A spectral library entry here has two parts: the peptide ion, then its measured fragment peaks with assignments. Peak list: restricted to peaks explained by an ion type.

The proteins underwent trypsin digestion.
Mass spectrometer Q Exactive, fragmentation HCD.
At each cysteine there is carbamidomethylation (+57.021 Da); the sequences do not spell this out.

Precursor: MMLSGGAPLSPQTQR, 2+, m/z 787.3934
mz: 101.071; relInt: 17; ann: immonium Q / mz: 104.053; relInt: 67; ann: immonium M / mz: 175.119; relInt: 58; ann: y1 /
mz: 201.123; relInt: 40; ann: int LS / mz: 202.083; relInt: 16; ann: int SGG / mz: 235.094; relInt: 194; ann: a2 /
mz: 258.144; relInt: 20; ann: int LSG / mz: 263.089; relInt: 350; ann: b2 / mz: 273.120; relInt: 59; ann: int SGGA /
mz: 376.173; relInt: 67; ann: b3 / mz: 404.224; relInt: 15; ann: y3 / mz: 463.756; relInt: 96; ann: y8²⁺ /
mz: 620.288; relInt: 16; ann: a7 / mz: 629.338; relInt: 220; ann: y5 / mz: 648.284; relInt: 38; ann: b7 /
mz: 716.367; relInt: 157; ann: y6 / mz: 829.446; relInt: 33; ann: y7 / mz: 909.477; relInt: 15; ann: y8-NH3 /
mz: 926.506; relInt: 999; ann: y8 / mz: 997.547; relInt: 76; ann: y9 / mz: 1054.566; relInt: 131; ann: y10 /
mz: 1111.586; relInt: 228; ann: y11 / mz: 1198.620; relInt: 345; ann: y12 / mz: 1311.712; relInt: 103; ann: y13
Chance of being right: 99%

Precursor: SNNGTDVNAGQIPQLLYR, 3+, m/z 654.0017
mz: 101.072; relInt: 103; ann: immonium Q / mz: 136.076; relInt: 161; ann: immonium Y / mz: 175.119; relInt: 124; ann: y1 /
mz: 202.083; relInt: 68; ann: b2 / mz: 338.183; relInt: 47; ann: y2 / mz: 339.205; relInt: 63; ann: int QIP /
mz: 395.235; relInt: 213; ann: y6²⁺ / mz: 451.267; relInt: 42; ann: y3 / mz: 564.354; relInt: 83; ann: y4 /
mz: 671.265; relInt: 43; ann: b7-NH3 / mz: 688.295; relInt: 37; ann: b7 / mz: 692.413; relInt: 72; ann: y5 /
mz: 789.463; relInt: 999; ann: y6 / mz: 902.553; relInt: 77; ann: y7 / mz: 1041.427; relInt: 41; ann: b11-NH3 /
mz: 1058.456; relInt: 71; ann: b11 / mz: 1087.624; relInt: 45; ann: y9
Chance of being right: 99%

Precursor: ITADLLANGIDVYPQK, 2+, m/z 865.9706
mz: 136.076; relInt: 48; ann: immonium Y / mz: 147.113; relInt: 49; ann: y1 / mz: 187.145; relInt: 145; ann: a2 /
mz: 197.128; relInt: 135; ann: b2-H2O / mz: 215.139; relInt: 252; ann: b2 / mz: 226.119; relInt: 189; ann: int PQ /
mz: 227.175; relInt: 70; ann: int LL / mz: 229.118; relInt: 55; ann: int DL / mz: 268.166; relInt: 67; ann: b3-H2O /
mz: 275.170; relInt: 62; ann: y2 / mz: 288.119; relInt: 245; ann: int TAD / mz: 300.156; relInt: 109; ann: int ADL /
mz: 342.202; relInt: 54; ann: int DLL / mz: 354.214; relInt: 41; ann: y3-H2O / mz: 372.225; relInt: 999; ann: y3 /
mz: 383.192; relInt: 88; ann: b4-H2O / mz: 401.204; relInt: 449; ann: b4 / mz: 413.240; relInt: 84; ann: int ADLL /
mz: 486.292; relInt: 125; ann: a5 / mz: 496.278; relInt: 176; ann: b5-H2O / mz: 514.288; relInt: 264; ann: b5 /
mz: 535.288; relInt: 380; ann: y4 / mz: 609.356; relInt: 43; ann: b6-H2O / mz: 627.371; relInt: 53; ann: b6 /
mz: 634.357; relInt: 116; ann: y5 / mz: 698.406; relInt: 39; ann: b7 / mz: 749.383; relInt: 144; ann: y6 /
mz: 862.463; relInt: 60; ann: y7 / mz: 919.490; relInt: 201; ann: y8 / mz: 1016.510; relInt: 40; ann: y9-NH3 /
mz: 1033.535; relInt: 309; ann: y9 / mz: 1087.534; relInt: 62; ann: y10-NH3 / mz: 1104.570; relInt: 614; ann: y10 /
mz: 1217.655; relInt: 344; ann: y11 / mz: 1330.730; relInt: 75; ann: y12 / mz: 1516.812; relInt: 80; ann: y14
Chance of being right: 99%

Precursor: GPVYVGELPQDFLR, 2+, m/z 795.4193
mz: 127.087; relInt: 128; ann: a2 / mz: 136.076; relInt: 60; ann: immonium Y / mz: 155.082; relInt: 369; ann: b2 /
mz: 169.134; relInt: 79; ann: int PV-CO / mz: 175.120; relInt: 48; ann: y1 / mz: 197.129; relInt: 54; ann: int PV /
mz: 226.155; relInt: 156; ann: a3 / mz: 235.144; relInt: 88; ann: int VY-CO / mz: 236.139; relInt: 42; ann: b3-H2O /
mz: 243.134; relInt: 23; ann: int EL / mz: 254.150; relInt: 313; ann: b3 / mz: 263.140; relInt: 48; ann: int VY /
mz: 300.156; relInt: 11; ann: int GEL / mz: 320.162; relInt: 10; ann: int YVG / mz: 360.194; relInt: 31; ann: int PVY /
mz: 389.219; relInt: 210; ann: a4 / mz: 417.214; relInt: 159; ann: b4 / mz: 435.273; relInt: 103; ann: y3 /
mz: 449.205; relInt: 18; ann: int YVGE / mz: 488.288; relInt: 154; ann: a5 / mz: 516.283; relInt: 95; ann: b5 /
mz: 545.311; relInt: 10; ann: a6 / mz: 550.301; relInt: 22; ann: y4 / mz: 573.306; relInt: 17; ann: b6 /
mz: 702.348; relInt: 22; ann: b7 / mz: 758.387; relInt: 22; ann: y6-NH3 / mz: 775.411; relInt: 490; ann: y6 /
mz: 815.427; relInt: 23; ann: b8 / mz: 888.495; relInt: 202; ann: y7 / mz: 1017.535; relInt: 100; ann: y8 /
mz: 1057.538; relInt: 22; ann: y9-NH3 / mz: 1074.559; relInt: 999; ann: y9 / mz: 1173.629; relInt: 464; ann: y10 /
mz: 1336.693; relInt: 302; ann: y11 / mz: 1435.759; relInt: 59; ann: y12
Chance of being right: 99%

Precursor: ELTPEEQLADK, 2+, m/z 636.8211
mz: 102.055; relInt: 112; ann: a1 / mz: 129.102; relInt: 145; ann: y1-H2O / mz: 130.086; relInt: 77; ann: y1-NH3 /
mz: 147.113; relInt: 171; ann: y1 / mz: 171.113; relInt: 149; ann: int TP-CO / mz: 199.107; relInt: 71; ann: int TP /
mz: 215.139; relInt: 625; ann: a2 / mz: 225.123; relInt: 150; ann: b2-H2O / mz: 227.102; relInt: 134; ann: int PE /
mz: 242.149; relInt: 29; ann: int QL / mz: 243.134; relInt: 397; ann: b2 / mz: 259.092; relInt: 27; ann: int EE /
mz: 262.139; relInt: 117; ann: y2 / mz: 326.172; relInt: 259; ann: b3-H2O / mz: 333.176; relInt: 94; ann: y3 /
mz: 344.180; relInt: 64; ann: b3 / mz: 356.143; relInt: 61; ann: int PEE / mz: 446.259; relInt: 74; ann: y4 /
mz: 456.223; relInt: 36; ann: y8-H2O²⁺ / mz: 465.234; relInt: 770; ann: y8²⁺ / mz: 484.204; relInt: 71; ann: int PEEQ /
mz: 506.751; relInt: 64; ann: y9-H2O²⁺ / mz: 515.758; relInt: 165; ann: y9²⁺ / mz: 557.294; relInt: 29; ann: y5-NH3 /
mz: 574.320; relInt: 75; ann: y5 / mz: 597.287; relInt: 96; ann: int PEEQL / mz: 668.324; relInt: 66; ann: int PEEQLA /
mz: 703.360; relInt: 212; ann: y6 / mz: 814.403; relInt: 34; ann: y7-H2O / mz: 832.403; relInt: 190; ann: y7 /
mz: 929.459; relInt: 999; ann: y8 / mz: 1030.509; relInt: 228; ann: y9
Chance of being right: 99%

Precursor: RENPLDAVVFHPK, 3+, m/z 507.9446
mz: 110.072; relInt: 358; ann: immonium H / mz: 120.081; relInt: 264; ann: immonium F / mz: 129.103; relInt: 182; ann: y1-H2O /
mz: 130.086; relInt: 84; ann: y1-NH3 / mz: 147.113; relInt: 162; ann: y1 / mz: 244.166; relInt: 195; ann: y2 /
mz: 249.127; relInt: 129; ann: b4²⁺ / mz: 305.669; relInt: 56; ann: b5²⁺ / mz: 326.172; relInt: 80; ann: int PLD /
mz: 363.178; relInt: 69; ann: b6²⁺ / mz: 381.223; relInt: 83; ann: y3 / mz: 384.204; relInt: 161; ann: int VFH /
mz: 400.195; relInt: 999; ann: b3 / mz: 502.275; relInt: 62; ann: parent-NH3³⁺ / mz: 528.295; relInt: 152; ann: y4 /
mz: 610.333; relInt: 57; ann: b5 / mz: 627.362; relInt: 304; ann: y5 / mz: 725.358; relInt: 387; ann: b6 /
mz: 726.425; relInt: 66; ann: y6 / mz: 796.395; relInt: 268; ann: b7 / mz: 895.468; relInt: 83; ann: b8 /
mz: 912.496; relInt: 250; ann: y8
Chance of being right: 99%